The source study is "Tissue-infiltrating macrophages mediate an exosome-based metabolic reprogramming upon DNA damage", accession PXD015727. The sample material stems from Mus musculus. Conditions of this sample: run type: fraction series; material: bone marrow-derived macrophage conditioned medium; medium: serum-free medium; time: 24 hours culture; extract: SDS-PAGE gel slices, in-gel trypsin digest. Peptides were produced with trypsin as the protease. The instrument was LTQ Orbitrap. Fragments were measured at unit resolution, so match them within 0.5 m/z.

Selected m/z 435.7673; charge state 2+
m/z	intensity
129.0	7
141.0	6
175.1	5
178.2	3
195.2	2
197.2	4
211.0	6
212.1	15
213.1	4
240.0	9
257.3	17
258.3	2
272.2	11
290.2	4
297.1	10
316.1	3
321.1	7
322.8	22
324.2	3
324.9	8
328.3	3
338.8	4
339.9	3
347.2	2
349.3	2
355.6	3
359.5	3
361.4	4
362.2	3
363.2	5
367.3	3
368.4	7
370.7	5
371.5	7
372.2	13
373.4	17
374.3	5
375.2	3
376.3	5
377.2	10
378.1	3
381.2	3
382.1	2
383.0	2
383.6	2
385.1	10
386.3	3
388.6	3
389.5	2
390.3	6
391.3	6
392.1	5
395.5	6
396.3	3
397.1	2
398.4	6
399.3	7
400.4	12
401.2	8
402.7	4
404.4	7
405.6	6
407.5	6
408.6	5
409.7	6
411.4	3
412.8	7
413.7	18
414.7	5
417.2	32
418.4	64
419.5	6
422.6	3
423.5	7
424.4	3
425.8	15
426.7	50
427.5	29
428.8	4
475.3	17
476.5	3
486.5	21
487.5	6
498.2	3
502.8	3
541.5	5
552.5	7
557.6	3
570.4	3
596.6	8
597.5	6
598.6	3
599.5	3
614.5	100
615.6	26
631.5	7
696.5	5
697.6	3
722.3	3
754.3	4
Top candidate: (cam)-AKQLTPR
Assignment confidence: fair
Other possibilities: AK(cam)QLTPR (speculative)
Too few site-determining ions to place the modification firmly.
Species: Mus musculus
Peak identities for the leading candidate: b2-NH3 240.0, b2 257.3, y2 272.2, b3-H2O 367.3, y6 2+ 372.2, y3 373.4, y3 13C 374.3, b3 385.1, parent-H2O 2+ 426.7, y4 486.5, y4 13C 487.5, b5 599.5, y5 614.5, y5 13C 615.6, b6 696.5, b6 13C 697.6